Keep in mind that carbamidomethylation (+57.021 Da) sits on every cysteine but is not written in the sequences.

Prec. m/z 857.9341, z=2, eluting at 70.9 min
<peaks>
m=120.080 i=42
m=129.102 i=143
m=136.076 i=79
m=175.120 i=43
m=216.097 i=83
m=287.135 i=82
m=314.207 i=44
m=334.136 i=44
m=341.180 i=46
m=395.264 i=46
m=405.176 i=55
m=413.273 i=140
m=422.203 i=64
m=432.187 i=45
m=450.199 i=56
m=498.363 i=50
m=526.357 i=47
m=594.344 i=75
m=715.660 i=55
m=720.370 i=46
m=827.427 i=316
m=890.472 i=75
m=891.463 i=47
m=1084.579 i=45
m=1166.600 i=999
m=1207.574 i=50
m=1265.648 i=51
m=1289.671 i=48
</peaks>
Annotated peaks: 136.08 -> Y immonium, 175.12 -> y1, 216.10 -> b3, 287.14 -> b4, 422.20 -> a5, 432.19 -> b5-H2O, 450.20 -> b5, 827.43 -> y7, 1166.60 -> y10
Top candidate: SGAAYVPIEPSLPEER
Probability: 0.90
PTMs: none
Precursor mass error: -2.2 ppm
Matched intensity: 61%
Bond coverage: 6 of 15
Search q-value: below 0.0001
Source protein: Bacitracin synthetase 1 BacA (bacA1, Q8DTJ5)
Protein's organism: Streptococcus mutans
Observed mass: 1713.854 Da

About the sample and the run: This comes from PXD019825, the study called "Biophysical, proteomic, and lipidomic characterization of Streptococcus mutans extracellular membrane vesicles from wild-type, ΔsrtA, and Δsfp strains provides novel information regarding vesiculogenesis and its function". The analysed material came from Streptococcus mutans serotype C. Experimental condition: material: cytoplasmic membrane; medium: Terleckyj defined medium; genotype: srtA deletion. The proteins underwent trypsin digestion. Instrument of acquisition: Q Exactive HF.